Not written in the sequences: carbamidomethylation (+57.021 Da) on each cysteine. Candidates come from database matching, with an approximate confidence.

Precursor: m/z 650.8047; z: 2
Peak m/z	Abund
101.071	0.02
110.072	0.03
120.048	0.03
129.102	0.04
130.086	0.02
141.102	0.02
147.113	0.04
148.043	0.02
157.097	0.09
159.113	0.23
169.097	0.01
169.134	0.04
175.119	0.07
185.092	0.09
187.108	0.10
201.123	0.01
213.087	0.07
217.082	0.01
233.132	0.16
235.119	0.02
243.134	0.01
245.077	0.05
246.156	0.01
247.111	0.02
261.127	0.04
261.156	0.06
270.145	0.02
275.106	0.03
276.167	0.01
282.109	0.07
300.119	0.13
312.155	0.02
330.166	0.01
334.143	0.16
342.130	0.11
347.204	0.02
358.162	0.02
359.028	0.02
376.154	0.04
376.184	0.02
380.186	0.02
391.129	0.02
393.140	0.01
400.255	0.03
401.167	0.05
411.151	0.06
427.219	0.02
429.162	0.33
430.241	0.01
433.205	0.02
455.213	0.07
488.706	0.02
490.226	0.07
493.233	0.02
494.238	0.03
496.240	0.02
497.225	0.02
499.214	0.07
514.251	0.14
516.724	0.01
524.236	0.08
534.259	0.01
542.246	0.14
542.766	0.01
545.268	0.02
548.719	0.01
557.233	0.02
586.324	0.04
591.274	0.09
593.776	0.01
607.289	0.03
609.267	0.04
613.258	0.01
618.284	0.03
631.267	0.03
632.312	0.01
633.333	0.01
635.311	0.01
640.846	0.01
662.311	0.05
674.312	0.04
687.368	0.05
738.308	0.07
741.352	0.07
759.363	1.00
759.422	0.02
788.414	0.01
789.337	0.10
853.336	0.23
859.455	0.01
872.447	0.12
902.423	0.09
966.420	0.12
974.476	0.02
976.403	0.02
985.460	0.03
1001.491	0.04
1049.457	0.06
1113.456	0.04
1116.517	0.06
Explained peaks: y1 at 147.113 | y3 at 261.156 | y4 at 376.184 | y5 at 433.205 | y6 at 490.226 | y7 at 591.274 | y8 at 662.311 | y9 at 759.363 | y9++ at 380.186 | y10 at 872.447 | y11 at 1001.491 | y12 at 1116.517 | y13++ at 607.289 | b2 at 185.092 | b3 at 300.119 | b4 at 429.162 | b5 at 542.246 | y1-H2O at 129.102 | y1-NH3 at 130.086 | y2-NH3 at 187.108 | y9-H2O at 741.352 | b3-H2O at 282.109 | b4-H2O at 411.151 | b5-H2O at 524.236 | a2 at 157.097 | a4 at 401.167 | a5 at 514.251 | internal-PA-CO at 141.102 | internal-PA at 169.097 | internal-PD at 213.087 | internal-DE-CO at 217.082 | internal-EL at 243.134 | internal-DE at 245.077 | internal-PAT at 270.145 | internal-PDE at 342.130 | internal-DEL at 358.162 | internal-PDEL at 455.213 | internal-PATGGD at 499.214
Possible sequences:
- SPDELPATGGDGGK (very strong, 99%)
Mods: none | Formula: C53H85N15O23 | Precursor mass error: +0.4 ppm | Bonds covered: 12 of 13 | Observed mass: 1299.595 Da | Stretches of unproven order: none
Looks chimeric with: SVM(ox)IDEDM(ox)TAR, 2+, precursor 650.28. Ions: y1 at 175.119 | y2 at 246.156 | b3 at 334.143 | y3 at 347.204 | y4 at 494.238 | y5 at 609.267 | y6 at 738.308 | y7 at 853.336 | y8 at 966.420 | y9 at 1113.456

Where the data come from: Origin (species): Mus musculus. The sample: strain: T. gondii ME49 expressing GFP and luciferase; material: bone marrow-derived dendritic cells; treatment: Toxoplasma gondii infection; time: 2 h post-infection. Protease: trypsin. Instrument: Q Exactive HF; fragmentation: HCD.